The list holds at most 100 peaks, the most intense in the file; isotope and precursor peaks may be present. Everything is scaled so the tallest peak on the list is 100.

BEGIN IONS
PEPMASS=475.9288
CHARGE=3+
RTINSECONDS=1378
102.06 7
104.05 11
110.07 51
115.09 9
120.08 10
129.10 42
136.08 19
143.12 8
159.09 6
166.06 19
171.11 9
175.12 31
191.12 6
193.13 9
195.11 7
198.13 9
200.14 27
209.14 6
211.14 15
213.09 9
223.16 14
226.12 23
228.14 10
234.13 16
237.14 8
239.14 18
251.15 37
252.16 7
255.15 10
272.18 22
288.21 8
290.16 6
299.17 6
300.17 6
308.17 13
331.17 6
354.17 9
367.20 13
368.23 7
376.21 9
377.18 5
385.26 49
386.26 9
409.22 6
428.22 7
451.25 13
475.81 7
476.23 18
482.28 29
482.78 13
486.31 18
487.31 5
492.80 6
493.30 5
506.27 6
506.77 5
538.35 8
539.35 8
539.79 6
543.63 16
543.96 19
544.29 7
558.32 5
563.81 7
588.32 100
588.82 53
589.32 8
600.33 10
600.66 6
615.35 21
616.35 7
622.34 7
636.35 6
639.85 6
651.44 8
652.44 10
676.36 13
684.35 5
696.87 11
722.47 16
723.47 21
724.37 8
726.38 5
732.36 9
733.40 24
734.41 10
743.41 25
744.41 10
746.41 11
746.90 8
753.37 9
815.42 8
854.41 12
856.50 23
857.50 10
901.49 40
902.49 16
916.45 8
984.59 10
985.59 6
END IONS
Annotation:
m/z 175.12: y1+ +R
m/z 636.35: y5+
m/z 733.40: y6+ +P
m/z 367.20: y6++
m/z 901.49: y8+ +PA
m/z 451.25: y8++
m/z 563.81: y10++ +PQ
m/z 376.21: y10+++
m/z 300.17: b2+ +WL
m/z 622.34: b5+ +PQP
m/z 506.27: y9-H2O++
m/z 272.18: a2+
m/z 102.06: Imm-E
m/z 120.08: Imm-F
m/z 159.09: Imm-W
m/z 734.41: y6+ M+1
Assignment: WLPQPAPFGEKR
Confidence in the match: confident
Alternatives: none
Modifications: none | Theoretical neutral mass: 1424.7565 Da | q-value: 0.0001 | Source protein: CRISPR-associated protein, Cmr3 (DEACI_0432, A0A8S0Y4A1) | Measured neutral mass: 1424.765 Da | Order taken from the database: W1-L2, P3-Q4, F8-K11
Looks chimeric with: TGIHVNYMKLQETPLR, 4+, precursor 475.76. Ions: y2+ 288.21, y3+ 385.26, b4+ 409.22, y5+ 615.35, y6+ 743.41, y8+ 984.59

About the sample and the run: Source organism: Acididesulfobacillus acetoxydans. The sample: strain: DSM 29876; material: cells; medium: anoxic basal medium with glycerol and yeast extract; time: mid-exponential phase; treatment: sulfate as electron acceptor (20 mM sulfate). Peptides were produced with trypsin as the protease. Peptides were fragmented with HCD and the spectra were recorded on Orbitrap Exploris 480.